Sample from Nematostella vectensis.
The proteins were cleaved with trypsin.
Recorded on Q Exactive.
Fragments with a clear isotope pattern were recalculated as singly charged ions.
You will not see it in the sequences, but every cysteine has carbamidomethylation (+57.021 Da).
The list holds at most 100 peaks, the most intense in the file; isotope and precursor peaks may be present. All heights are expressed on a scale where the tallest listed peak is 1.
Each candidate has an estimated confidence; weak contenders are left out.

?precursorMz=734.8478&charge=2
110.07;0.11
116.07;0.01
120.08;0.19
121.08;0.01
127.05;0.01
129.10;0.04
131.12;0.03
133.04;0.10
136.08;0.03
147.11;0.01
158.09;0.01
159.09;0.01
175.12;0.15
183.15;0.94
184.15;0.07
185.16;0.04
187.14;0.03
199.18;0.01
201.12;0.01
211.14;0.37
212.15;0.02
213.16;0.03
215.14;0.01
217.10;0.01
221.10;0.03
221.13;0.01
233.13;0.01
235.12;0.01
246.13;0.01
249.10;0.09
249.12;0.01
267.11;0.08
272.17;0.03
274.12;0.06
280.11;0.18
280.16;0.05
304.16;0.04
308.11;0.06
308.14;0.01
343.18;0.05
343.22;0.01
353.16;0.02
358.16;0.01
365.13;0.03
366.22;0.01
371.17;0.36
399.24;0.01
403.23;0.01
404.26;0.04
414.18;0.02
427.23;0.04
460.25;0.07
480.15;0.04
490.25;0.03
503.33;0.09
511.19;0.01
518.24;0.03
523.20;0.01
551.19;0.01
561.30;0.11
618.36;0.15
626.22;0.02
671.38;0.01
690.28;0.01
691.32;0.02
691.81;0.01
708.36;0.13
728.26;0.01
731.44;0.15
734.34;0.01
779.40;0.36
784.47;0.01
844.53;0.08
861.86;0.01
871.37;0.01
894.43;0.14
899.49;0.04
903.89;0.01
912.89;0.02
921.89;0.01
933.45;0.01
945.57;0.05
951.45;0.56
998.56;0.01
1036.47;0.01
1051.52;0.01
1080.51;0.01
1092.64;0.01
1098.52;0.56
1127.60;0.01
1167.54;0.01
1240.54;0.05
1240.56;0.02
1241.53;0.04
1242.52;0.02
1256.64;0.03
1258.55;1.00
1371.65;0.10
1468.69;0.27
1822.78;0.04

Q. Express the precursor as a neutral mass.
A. Applying (m/z − 1.00728) × 2 yields 1467.681 Da.

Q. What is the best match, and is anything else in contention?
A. PICFGDAFTGVER (0.99)

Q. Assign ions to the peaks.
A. 120.08: F immonium | 121.08: F immonium iso1 | 133.04: C(cam) immonium | 158.09: y1-NH3+ | 175.12: y1+ | 183.15: a2+ | 184.15: a2+ iso1 | 211.14: b2+ | 212.15: b2+ iso1 | 221.13: internal FT-CO | 246.13: internal IC-CO | 249.12: internal FT | 274.12: internal IC | 280.11: internal CF-CO | 304.16: y2+ | 308.11: internal CF | 353.16: b3-H2O+ | 365.13: internal CFG | 371.17: b3+ | 403.23: y3+ | 460.25: y4+ | 480.15: internal CFGD | 490.25: a4+ | 518.24: b4+ | 561.30: y5+ | 690.28: b6+ | 708.36: y6+ | 779.40: y7+ | 894.43: y8+ | 933.45: y9-H2O+ | 951.45: y9+ | 1080.51: y10-H2O+ | 1098.52: y10+ | 1240.54: y11-H2O+ | 1241.53: y11-H2O+ iso1 | 1258.55: y11+ | 1371.65: y12+ | 1468.69: parent+